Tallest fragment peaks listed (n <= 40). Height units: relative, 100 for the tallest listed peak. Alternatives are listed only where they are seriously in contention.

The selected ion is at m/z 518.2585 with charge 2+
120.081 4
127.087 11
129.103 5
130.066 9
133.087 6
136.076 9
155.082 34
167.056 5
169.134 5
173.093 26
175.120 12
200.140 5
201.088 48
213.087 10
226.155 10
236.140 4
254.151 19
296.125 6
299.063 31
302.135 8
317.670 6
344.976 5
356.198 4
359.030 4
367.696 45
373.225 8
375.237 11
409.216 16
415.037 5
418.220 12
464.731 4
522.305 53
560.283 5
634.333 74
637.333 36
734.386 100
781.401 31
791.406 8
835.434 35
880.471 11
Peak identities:
- y1 +R, 175.120
- y3 +SI, 375.237
- y4 +F, 522.305
- y5 +D, 637.333
- y6 +P, 734.386
- y6^2, 367.696
- y7 +T, 835.434
- y7^2, 418.220
- b2 +AE, 201.088
- b3 +T, 302.135
- y7-18^2, 409.216
- a2, 173.093
- internal PD, 213.087
- F immonium, 120.081
Peptide: AETPDFSIR
Confidence in the match: 99%
Modifications: none; Explained intensity: 56%; Bond coverage: 6 of 8; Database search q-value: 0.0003; Measured neutral mass: 1034.502 Da

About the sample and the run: The digest was prepared with trypsin. Data were collected with HCD fragmentation on Q Exactive.